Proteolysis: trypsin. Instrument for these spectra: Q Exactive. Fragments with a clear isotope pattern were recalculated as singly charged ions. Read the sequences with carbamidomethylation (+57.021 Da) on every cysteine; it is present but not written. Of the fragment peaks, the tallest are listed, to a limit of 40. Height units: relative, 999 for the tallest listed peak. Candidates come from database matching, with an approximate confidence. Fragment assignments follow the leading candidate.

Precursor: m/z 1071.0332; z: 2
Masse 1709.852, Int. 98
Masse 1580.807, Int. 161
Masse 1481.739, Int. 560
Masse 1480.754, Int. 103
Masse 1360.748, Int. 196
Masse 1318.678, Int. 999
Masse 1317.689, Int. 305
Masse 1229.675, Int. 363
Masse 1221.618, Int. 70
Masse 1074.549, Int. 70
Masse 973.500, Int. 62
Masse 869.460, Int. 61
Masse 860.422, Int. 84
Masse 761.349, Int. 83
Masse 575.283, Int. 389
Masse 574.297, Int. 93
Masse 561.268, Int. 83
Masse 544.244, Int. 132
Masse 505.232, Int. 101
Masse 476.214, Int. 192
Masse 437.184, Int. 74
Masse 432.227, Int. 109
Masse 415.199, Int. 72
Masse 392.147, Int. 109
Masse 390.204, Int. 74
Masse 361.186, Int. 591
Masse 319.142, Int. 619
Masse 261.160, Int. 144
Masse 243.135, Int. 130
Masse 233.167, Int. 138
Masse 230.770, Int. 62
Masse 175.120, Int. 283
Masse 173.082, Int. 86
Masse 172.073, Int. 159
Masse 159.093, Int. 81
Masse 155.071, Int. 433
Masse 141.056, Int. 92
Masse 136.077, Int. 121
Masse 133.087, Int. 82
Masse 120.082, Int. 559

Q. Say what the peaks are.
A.
* 175.120 = y1 +R
* 361.186 = y3 +AD
* 476.214 = y4 +N[Deamidated]
* 575.283 = y5 +V
* 761.349 = y7 +AD
* 860.422 = y8 +V
* 973.500 = y9 +L
* 1074.549 = y10 +T
* 1221.618 = y11 +F
* 1318.678 = y12 +P
* 1481.739 = y13 +Y
* 1580.807 = y14 +V
* 1709.852 = y15 +E
* 172.073 = b2 +NG
* 319.142 = b3 +F
* 432.227 = b4 +L
* 561.268 = b5 +E
* 415.199 = b4-NH3
* 544.244 = b5-NH3
* 233.167 = FL-CO internal
* 243.135 = LE internal
* 261.160 = FL internal
* 390.204 = FLE internal
* 120.082 = imm. F
* 136.077 = imm. Y

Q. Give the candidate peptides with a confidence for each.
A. NGFLEVYPFTLVADVN[Deamidated]ADR [firm, 99%]